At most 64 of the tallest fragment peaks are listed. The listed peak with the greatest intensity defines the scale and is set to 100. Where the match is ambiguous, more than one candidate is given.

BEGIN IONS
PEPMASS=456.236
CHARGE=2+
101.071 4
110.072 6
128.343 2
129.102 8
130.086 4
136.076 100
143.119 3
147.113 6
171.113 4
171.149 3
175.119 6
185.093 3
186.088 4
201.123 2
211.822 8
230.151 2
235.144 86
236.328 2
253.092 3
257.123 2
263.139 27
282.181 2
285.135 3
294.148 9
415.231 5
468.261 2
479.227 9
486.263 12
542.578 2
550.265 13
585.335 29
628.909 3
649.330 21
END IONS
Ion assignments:
- 101.071: imm(Q)
- 129.102: y1-H2O
- 130.086: y1-NH3
- 136.076: imm(Y)
- 143.119: internal VA-CO
- 147.113: y1
- 171.113: internal VA
- 186.088: internal GQ
- 230.151: y2-CH4SO
- 235.144: a2
- 257.123: internal AGQ
- 263.139: b2
- 294.148: y2
- 415.231: b4-H2O
- 479.227: y4
- 486.263: y5-CH4SO
- 550.265: y5
- 585.335: y6-CH4SO
- 649.330: y6
Possible peptides:
1) YVVAGQM[Oxidation]K	secure
Chemical formula: C40H66N10O12S
Calculated mass: 910.4582 Da
Explained intensity: 88%
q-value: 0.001
Protein match: Uncharacterized protein YceH (yceH, O34833)
Residues: 169-176
Measured neutral mass: 910.457 Da

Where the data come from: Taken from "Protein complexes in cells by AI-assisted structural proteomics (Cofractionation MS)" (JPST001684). This one is from Bacillus subtilis subsp. subtilis str. 168. The sample: strain: 168. Digest: trypsin. MS used: Q Exactive.